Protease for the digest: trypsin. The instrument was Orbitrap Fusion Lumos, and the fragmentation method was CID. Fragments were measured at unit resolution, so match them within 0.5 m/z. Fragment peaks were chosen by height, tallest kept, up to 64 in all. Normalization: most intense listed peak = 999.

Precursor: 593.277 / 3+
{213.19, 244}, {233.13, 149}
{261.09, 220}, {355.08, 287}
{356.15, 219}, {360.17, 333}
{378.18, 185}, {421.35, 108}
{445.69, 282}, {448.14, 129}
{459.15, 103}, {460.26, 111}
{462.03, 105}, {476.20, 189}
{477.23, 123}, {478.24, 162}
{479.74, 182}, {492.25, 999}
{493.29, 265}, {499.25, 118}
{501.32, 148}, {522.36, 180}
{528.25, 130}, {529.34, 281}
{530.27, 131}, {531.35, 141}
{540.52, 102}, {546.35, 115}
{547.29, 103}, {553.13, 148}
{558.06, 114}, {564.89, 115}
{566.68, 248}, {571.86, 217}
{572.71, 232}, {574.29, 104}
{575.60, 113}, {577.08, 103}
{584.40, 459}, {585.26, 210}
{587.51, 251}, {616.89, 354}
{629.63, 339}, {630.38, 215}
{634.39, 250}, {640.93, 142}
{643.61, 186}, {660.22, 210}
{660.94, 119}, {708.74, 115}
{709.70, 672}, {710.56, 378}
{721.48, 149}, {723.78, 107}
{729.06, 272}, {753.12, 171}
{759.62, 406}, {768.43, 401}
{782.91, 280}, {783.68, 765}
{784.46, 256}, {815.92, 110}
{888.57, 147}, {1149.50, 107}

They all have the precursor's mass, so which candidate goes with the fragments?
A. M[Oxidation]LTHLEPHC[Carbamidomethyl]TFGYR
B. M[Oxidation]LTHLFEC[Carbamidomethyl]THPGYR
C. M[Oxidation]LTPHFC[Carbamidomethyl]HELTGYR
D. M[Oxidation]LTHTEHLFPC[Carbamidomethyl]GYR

The answer is B. Matches (b and y ions) = 6 for A, 12 for B, 7 for C and 6 for D.

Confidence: secure
Matched peaks:
y4 492.25
y5 629.63
y7²⁺ 445.69
y13²⁺ 815.92
b2 261.09
b4 499.25
b7 888.57
a2 233.13
y12²⁺ or b6 759.62
b9 or y9-NH3 1149.50
parent-H2O³⁺ 587.51
y4 isotope 493.29